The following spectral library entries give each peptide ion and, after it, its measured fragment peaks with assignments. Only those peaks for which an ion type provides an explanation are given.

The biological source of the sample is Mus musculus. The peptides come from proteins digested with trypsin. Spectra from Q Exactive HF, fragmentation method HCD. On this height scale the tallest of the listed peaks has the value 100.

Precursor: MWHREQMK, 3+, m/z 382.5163
102.055/8 = Imm-E;
104.053/79 = Imm-M;
110.072/56 = Imm-H;
129.103/100 = y1-H2O;
130.086/69 = y1-NH3;
147.113/57 = y1;
159.092/31 = Imm-W;
278.153/6 = y2;
290.131/31 = a2;
406.200/16 = y6-NH3^2;
414.711/88 = y6^2;
499.239/25 = y7-NH3^2;
507.751/46 = y7^2;
535.259/5 = y4;
691.357/13 = y5;
828.416/18 = y6
How sure: 0.99